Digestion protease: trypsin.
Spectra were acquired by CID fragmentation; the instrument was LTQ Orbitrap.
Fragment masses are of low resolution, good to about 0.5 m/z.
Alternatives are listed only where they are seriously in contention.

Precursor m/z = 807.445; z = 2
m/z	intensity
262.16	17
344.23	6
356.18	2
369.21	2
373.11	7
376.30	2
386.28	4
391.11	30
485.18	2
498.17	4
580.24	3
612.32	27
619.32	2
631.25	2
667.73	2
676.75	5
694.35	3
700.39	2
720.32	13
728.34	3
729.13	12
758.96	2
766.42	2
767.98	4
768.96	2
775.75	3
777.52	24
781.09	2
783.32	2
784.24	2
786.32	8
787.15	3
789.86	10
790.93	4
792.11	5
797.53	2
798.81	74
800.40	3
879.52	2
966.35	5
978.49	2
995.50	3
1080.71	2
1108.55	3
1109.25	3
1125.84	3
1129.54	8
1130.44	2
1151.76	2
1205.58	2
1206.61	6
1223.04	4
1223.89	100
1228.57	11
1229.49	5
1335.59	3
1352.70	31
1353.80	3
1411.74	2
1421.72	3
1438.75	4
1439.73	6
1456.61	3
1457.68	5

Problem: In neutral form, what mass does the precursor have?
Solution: The m/z less the proton mass (1.00728), all multiplied by 2, is 1612.875 Da.

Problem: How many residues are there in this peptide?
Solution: Its length is 11 residues.

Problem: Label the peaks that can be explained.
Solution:
m/z 262.16: y2+ +SR
m/z 391.11: y3+ +E
m/z 766.42: y6+ +FLD
m/z 879.52: y7+ +L
m/z 966.35: y8+ +S
m/z 1129.54: y9+ +Y
m/z 1228.57: y10+ +V
m/z 386.28: b1+ +(tmt)-R
m/z 485.18: b2+ +V
m/z 995.50: b6+
m/z 1108.55: b7+ +L
m/z 1223.89: b8+ +D
m/z 612.32: b8++
m/z 1352.70: b9+ +E
m/z 1439.73: b10+ +S
m/z 720.32: b10++
m/z 373.11: y3-H2O+
m/z 978.49: b6-NH3+
m/z 1206.61: b8-NH3+
m/z 1335.59: b9-NH3+
m/z 1421.72: b10-H2O+
m/z 1411.74: a10+
m/z 798.81: precursor-H2O++
m/z 1130.44: y9+ isotope
m/z 1229.49: y10+ isotope
m/z 1353.80: b9+ isotope

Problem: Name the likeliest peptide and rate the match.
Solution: (tmt)-RVYSLFLDESR
P(correct): 99%

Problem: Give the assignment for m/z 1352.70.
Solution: You are looking at b9+ at m/z 1352.70, which corresponds to the first 9 residues (RVYSLFLDE), charge 1+.